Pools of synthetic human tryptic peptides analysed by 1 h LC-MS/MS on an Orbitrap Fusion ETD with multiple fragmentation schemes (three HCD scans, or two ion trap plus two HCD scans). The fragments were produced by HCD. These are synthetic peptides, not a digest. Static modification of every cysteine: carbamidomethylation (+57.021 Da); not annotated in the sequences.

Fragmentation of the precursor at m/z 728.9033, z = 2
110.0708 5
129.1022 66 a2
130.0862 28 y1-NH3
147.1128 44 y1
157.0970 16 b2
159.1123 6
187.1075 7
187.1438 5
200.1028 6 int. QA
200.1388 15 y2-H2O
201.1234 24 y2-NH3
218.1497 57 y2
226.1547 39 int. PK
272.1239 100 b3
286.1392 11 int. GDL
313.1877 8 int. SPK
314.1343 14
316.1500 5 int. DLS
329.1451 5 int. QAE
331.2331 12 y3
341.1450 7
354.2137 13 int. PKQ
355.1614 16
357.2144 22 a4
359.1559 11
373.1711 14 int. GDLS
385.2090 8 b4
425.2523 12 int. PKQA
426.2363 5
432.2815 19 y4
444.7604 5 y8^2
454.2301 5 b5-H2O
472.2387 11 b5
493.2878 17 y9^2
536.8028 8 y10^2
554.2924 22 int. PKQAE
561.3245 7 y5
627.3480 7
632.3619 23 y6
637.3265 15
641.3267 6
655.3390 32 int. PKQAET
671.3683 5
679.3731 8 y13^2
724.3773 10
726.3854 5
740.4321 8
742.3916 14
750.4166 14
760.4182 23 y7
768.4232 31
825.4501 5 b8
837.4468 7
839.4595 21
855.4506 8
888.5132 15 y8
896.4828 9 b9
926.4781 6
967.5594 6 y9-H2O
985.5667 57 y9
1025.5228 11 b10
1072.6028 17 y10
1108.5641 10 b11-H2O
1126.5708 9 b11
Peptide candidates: {"VGDLSPKQAETLAK": "99%"}
Formula: C63H109N17O22; Explained intensity: 78%; Bonds covered: 13 of 13; Measured neutral mass: 1455.792 Da